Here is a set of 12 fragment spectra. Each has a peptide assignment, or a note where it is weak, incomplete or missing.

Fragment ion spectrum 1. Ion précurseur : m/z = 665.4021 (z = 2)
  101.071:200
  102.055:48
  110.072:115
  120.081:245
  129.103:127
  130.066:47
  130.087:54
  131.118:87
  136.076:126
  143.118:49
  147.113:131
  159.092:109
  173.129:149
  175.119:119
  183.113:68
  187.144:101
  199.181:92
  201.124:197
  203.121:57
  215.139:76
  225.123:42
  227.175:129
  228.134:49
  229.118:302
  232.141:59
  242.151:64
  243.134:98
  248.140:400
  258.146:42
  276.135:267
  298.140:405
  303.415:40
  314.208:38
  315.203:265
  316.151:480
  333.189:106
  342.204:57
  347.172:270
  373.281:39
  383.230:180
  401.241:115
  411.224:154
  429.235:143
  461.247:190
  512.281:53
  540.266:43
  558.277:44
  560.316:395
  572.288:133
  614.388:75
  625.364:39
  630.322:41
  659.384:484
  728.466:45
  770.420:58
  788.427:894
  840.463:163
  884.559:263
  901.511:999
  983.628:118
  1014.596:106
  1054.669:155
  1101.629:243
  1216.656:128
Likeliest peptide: [Carbamidomethyl]-AFAVGVQQVLLK, probability 65%
Peak labels:
- y1, 147.11
- y3, 373.28
- y6, 728.47
- y8, 884.56
- y9, 983.63
- y10, 1054.67
- b2, 276.14
- b3, 347.17
- y1-18, 129.10
- y1-17, 130.09
- a1, 101.07
- a2, 248.14
- int AVG, 228.13
- imm F, 120.08

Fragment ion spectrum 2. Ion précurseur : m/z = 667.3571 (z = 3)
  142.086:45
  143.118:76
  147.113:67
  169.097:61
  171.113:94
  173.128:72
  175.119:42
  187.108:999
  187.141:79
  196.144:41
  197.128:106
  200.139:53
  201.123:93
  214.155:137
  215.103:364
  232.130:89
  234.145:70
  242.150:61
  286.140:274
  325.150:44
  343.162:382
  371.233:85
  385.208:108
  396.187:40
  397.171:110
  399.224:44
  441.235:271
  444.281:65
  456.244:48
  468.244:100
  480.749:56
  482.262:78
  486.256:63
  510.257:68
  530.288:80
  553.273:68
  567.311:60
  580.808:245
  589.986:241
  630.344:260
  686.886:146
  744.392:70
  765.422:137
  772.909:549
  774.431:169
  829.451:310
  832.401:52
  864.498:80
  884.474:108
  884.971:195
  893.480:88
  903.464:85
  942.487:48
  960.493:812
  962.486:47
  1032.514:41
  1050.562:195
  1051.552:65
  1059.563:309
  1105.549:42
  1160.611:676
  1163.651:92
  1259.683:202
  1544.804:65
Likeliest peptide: DVQIGDIVTVGEC[Propionamide]RPLSK, probability 75%
Peak labels:
- y1, 147.11
- y2, 234.15
- y4, 444.28
- y6, 774.43
- y7, 903.46
- y8, 960.49
- y8^2+, 480.75
- y9, 1059.56
- y9^2+, 530.29
- y10, 1160.61
- y10^2+, 580.81
- y11, 1259.68
- y11^2+, 630.34
- y12^2+, 686.89
- y13^2+, 744.39
- y14, 1544.80
- y14^2+, 772.91
- y15^2+, 829.45
- y16^2+, 893.48
- b2, 215.10
- b3, 343.16
- b4, 456.24
- y8-18, 942.49
- y16-18^2+, 884.47
- y16-17^2+, 884.97
- b3-18, 325.15
- a2, 187.11
- int IG-28, 143.12
- int IG, 171.11
- int VT-28, 173.13
- int VT, 201.12
- int QI-28, 214.16
- int QI, 242.15
- int IGD, 286.14
- int GDIV, 385.21
- int IGDI, 399.22

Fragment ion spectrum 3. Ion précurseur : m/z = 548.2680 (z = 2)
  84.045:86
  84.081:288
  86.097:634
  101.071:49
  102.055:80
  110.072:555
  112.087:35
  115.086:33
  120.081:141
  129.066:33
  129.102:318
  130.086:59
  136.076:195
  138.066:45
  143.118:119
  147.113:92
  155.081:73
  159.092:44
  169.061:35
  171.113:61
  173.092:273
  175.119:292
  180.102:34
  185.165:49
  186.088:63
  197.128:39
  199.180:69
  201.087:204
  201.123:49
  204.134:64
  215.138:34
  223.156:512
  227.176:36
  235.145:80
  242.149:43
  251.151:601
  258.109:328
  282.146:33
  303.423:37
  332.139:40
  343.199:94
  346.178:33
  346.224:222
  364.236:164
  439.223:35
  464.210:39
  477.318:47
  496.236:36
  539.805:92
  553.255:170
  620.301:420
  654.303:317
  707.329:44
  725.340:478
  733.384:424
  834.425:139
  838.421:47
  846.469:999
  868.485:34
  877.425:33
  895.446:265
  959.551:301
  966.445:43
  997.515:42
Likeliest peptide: AEGLATGFC[Propionamide]R, probability 75%
Peak labels:
- y1, 175.12
- y3, 496.24
- y4, 553.26
- y5, 654.30
- y6, 725.34
- y7, 838.42
- y8, 895.45
- b2, 201.09
- b3, 258.11
- y2-17, 332.14
- y6-18, 707.33
- y8-18^2+, 439.22
- a2, 173.09
- int GLA, 242.15
- int GLAT, 343.20
- imm E-18, 84.05
- imm L/I, 86.10
- imm E, 102.06
- imm R-17, 112.09
- imm F, 120.08

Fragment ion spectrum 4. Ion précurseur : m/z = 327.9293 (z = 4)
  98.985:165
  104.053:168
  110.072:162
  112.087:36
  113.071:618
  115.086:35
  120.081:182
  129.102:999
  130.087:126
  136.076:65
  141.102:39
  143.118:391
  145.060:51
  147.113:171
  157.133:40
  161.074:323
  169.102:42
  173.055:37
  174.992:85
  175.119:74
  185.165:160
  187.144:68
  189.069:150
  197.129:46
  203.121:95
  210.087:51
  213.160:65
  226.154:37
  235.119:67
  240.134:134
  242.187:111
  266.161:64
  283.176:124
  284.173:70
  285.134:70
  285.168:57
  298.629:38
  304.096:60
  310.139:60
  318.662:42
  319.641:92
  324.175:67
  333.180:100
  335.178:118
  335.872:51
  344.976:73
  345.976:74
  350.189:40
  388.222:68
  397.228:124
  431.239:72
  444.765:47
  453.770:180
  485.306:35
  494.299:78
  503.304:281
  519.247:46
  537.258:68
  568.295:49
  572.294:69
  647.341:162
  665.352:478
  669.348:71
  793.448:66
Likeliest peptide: N[Deamidated]GMVLKPHFHK, probability 98%
Mods: deamidation on N1 | Elemental formula: C60H93N17O14S | Mass error: +5.5 ppm | Residues the ladder does not order: N1-G2
Peak labels:
- y1, 147.11
- y2, 284.17
- y3, 431.24
- y4, 568.30
- y5, 665.35
- y5^2+, 333.18
- y6, 793.45
- y6^2+, 397.23
- y7^2+, 453.77
- y8^2+, 503.30
- y8^3+, 335.87
- b2, 173.06
- b3, 304.10
- y1-18, 129.10
- y1-17, 130.09
- y2-18, 266.16
- a2, 145.06
- int PHFH, 519.25
- imm M, 104.05
- imm H, 110.07
- imm F, 120.08

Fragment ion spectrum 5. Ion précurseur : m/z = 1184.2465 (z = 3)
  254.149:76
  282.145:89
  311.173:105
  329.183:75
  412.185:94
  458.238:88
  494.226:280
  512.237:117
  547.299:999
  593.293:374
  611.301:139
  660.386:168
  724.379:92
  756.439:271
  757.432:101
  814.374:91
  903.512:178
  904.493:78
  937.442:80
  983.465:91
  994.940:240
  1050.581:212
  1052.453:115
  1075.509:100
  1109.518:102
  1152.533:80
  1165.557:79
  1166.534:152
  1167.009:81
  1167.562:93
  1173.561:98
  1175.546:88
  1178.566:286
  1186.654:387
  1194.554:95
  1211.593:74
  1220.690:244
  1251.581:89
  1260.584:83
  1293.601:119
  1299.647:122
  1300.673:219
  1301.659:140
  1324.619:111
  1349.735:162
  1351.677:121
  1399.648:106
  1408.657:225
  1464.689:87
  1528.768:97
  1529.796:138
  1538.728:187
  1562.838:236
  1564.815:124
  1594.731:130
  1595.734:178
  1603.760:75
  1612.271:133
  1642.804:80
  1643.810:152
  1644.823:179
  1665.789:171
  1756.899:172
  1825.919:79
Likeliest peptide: NLTFFINDEQQGPIAFDNVEGLFFPAVSLNR plus a potassium ion in place of a proton (+37.956 Da), site not determined, probability 40%
Peak labels:
- y7, 756.44
- y8, 903.51
- y9, 1050.58
- y11, 1220.69
- y12, 1349.74
- y14, 1562.84
- y23^2+, 1293.60
- y26^2+, 1464.69
- b3, 329.18
- y25-17^2+, 1399.65
- b3-18, 311.17
- b4-18, 458.24
- p-17^3+, 1178.57

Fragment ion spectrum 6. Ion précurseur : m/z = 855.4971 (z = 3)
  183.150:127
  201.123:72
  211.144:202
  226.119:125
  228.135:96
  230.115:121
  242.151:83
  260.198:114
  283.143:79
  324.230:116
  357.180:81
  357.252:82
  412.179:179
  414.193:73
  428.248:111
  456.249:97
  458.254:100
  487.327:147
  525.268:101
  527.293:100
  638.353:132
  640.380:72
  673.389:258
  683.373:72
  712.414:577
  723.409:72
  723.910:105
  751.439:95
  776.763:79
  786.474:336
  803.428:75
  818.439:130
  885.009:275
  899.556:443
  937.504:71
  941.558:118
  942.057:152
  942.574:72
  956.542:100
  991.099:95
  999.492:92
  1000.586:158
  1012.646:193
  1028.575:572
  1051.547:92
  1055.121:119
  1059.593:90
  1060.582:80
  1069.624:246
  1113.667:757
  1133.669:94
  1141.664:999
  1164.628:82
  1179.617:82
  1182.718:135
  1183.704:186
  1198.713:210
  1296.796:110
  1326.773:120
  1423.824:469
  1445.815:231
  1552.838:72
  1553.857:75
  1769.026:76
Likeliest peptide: unknown

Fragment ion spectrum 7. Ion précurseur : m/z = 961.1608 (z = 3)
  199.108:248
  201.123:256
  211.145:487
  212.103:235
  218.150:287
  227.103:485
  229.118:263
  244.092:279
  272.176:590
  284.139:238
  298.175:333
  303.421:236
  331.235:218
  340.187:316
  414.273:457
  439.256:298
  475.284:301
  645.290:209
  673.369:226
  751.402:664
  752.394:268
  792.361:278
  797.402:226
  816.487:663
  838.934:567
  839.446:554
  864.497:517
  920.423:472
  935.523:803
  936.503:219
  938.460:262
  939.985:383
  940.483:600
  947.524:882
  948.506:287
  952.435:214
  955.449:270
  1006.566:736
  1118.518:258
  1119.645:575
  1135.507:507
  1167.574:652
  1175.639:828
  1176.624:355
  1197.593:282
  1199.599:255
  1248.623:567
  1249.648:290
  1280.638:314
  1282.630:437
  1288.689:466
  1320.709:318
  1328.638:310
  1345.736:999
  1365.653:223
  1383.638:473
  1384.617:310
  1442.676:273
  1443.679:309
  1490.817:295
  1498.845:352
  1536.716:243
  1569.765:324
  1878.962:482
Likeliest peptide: SPIMADFSSQIRSNPELAALFESIQK selected as M+2, probability 70% or SPIMADFSSQIRSN[Deamidated]PELAALFESIQK selected as M+1, probability 15%
Either deamidation, or the instrument picked a heavier isotope.
Peak labels, taking the likeliest candidate:
- y4, 475.28
- y6, 751.40
- y7, 864.50
- y8, 935.52
- y9, 1006.57
- y10, 1119.65
- y12, 1345.74
- y12^2+, 673.37
- b3, 298.18
- y23-18^2+, 1282.63
- int PEL, 340.19

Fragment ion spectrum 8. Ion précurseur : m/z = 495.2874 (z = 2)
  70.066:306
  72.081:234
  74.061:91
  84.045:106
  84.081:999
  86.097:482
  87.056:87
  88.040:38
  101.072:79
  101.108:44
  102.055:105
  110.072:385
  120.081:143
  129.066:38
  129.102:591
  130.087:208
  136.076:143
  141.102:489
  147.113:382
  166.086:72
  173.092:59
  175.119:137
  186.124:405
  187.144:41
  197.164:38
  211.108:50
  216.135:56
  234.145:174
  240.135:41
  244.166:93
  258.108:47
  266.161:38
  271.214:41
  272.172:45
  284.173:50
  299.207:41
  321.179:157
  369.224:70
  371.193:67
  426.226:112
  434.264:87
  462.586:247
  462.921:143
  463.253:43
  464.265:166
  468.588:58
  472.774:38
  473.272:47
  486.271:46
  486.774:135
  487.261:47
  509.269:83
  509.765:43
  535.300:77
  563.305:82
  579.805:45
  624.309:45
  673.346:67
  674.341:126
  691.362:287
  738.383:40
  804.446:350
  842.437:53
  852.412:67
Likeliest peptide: [Carbamidomethyl]-KLQELSSK, probability 70% or K[Carbamidomethyl]LQELSSK, probability 20%
The peaks do not settle the modification site.
Peak labels, taking the likeliest candidate:
- y1, 147.11
- y2, 234.15
- y3, 321.18
- y4, 434.26
- y5, 563.31
- y6, 691.36
- y7, 804.45
- b1, 186.12
- b2, 299.21
- y1-18, 129.10
- y1-17, 130.09
- y2-18, 216.14
- y6-18, 673.35
- y6-17, 674.34
- a2, 271.21
- p-17^2+, 486.77
- int LQE, 371.19
- imm E-18, 84.05
- imm K-17, 84.08
- imm L/I, 86.10
- imm Q, 101.07
- imm K, 101.11
- imm E, 102.06

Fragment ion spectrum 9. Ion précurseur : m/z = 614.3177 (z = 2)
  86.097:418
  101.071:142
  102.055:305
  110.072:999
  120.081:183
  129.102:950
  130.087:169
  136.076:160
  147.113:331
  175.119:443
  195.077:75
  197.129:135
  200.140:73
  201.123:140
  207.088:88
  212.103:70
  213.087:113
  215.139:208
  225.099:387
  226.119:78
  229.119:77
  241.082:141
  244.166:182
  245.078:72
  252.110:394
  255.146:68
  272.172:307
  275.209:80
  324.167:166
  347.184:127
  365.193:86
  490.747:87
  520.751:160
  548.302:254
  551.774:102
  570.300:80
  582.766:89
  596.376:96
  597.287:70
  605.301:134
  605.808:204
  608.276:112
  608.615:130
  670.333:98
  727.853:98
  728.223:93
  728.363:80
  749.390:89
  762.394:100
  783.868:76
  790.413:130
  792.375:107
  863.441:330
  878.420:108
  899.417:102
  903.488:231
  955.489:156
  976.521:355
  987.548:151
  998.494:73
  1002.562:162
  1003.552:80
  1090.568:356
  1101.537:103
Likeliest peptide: HNITNTVVC[Propionamide]R, probability 70%
Peak labels:
- y1, 175.12
- y6, 762.39
- y7, 863.44
- y8, 976.52
- y9, 1090.57
- b2, 252.11
- b3, 365.19
- b3-18, 347.18
- p-17^2+, 605.81
- imm L/I, 86.10
- imm H, 110.07

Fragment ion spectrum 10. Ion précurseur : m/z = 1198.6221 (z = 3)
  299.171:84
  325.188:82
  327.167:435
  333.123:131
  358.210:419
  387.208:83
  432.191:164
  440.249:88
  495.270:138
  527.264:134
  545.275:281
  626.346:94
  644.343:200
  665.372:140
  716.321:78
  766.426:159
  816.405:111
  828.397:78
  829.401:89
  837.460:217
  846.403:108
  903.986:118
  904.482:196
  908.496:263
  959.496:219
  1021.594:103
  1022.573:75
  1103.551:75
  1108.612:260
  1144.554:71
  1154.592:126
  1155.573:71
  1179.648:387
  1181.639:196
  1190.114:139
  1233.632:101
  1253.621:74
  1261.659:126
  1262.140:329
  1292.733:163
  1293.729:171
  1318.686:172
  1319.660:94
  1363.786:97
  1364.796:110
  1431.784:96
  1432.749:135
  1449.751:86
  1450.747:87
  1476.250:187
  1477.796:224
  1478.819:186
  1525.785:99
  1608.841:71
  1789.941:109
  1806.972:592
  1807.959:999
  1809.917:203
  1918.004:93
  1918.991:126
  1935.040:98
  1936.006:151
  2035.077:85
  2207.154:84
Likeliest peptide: SAC[Propionamide]VLVSDILGSATGDVQPTMNAIASLAATGLHPGGK, probability 70%
Peak labels:
- y4, 358.21
- y5, 495.27
- y7, 665.37
- y8, 766.43
- y9, 837.46
- y10, 908.50
- y11, 1021.59
- y12, 1108.61
- y13, 1179.65
- y14, 1292.73
- y15, 1363.79
- y16, 1477.80
- y17, 1608.84
- y19, 1806.97
- y19^2+, 903.99
- y20, 1935.04
- y23^2+, 1103.55
- y27^2+, 1261.66
- b3, 333.12
- b4, 432.19
- b5, 545.28
- b6, 644.34
- b8, 846.40
- b9, 959.50
- y19-17, 1789.94
- y20-17, 1918.00
- b5-18, 527.26
- b8-18, 828.40
- int NAI, 299.17
- int VQP, 325.19
- int QPT, 327.17
- int C[Propionamide]VL, 387.21
- y19^2+ 13C, 904.48
- y14 13C, 1293.73
- y15 13C, 1364.80
- y20-17 13C, 1918.99

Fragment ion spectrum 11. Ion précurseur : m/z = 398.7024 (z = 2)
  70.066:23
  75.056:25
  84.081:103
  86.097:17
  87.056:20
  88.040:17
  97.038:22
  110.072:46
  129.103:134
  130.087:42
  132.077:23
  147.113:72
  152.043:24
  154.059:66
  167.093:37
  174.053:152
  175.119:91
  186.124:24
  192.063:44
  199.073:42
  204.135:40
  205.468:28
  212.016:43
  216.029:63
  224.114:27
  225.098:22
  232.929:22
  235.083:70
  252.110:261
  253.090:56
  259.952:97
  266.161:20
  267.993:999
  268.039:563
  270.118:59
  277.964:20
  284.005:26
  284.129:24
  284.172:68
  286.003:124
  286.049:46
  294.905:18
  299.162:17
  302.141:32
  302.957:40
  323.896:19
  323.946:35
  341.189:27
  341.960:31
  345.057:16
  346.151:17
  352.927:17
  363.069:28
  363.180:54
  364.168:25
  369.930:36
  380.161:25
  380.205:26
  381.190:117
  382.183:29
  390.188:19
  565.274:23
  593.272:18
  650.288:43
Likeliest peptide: none found

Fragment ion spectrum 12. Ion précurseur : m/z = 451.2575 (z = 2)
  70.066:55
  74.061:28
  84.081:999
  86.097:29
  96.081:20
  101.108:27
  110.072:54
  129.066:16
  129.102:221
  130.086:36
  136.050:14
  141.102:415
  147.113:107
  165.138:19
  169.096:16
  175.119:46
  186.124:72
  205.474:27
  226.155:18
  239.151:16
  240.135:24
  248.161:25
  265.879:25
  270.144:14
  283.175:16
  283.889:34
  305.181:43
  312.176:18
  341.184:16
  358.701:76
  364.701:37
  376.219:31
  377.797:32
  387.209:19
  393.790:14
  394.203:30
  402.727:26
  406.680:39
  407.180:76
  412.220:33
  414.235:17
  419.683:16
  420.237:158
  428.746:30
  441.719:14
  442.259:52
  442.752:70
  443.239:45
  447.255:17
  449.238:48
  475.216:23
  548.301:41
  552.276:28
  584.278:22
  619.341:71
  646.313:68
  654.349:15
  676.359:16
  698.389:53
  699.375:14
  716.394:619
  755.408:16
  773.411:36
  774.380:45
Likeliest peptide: [Carbamidomethyl]-KPATAAGTK, probability 70% or K[Carbamidomethyl]PATAAGTK, probability 20%
The peaks do not settle the modification site.
Peak labels, taking the likeliest candidate:
- y1, 147.11
- y2, 248.16
- y3, 305.18
- y4, 376.22
- y5, 447.26
- y6, 548.30
- y7, 619.34
- y8, 716.39
- y8^2+, 358.70
- b1, 186.12
- b2, 283.18
- b7, 654.35
- b8, 755.41
- y1-18, 129.10
- y1-17, 130.09
- y8-18, 698.39
- y8-17, 699.38
- p-18^2+, 442.26
- p-17^2+, 442.75
- int PAT, 270.14
- int PATA, 341.18
- int PATAA, 412.22
- imm P, 70.07
- imm T, 74.06
- imm K-17, 84.08
- imm K, 101.11

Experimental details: Derived from Homo sapiens. Digestion: trypsin. How were the spectra acquired? On Q Exactive HF, using HCD.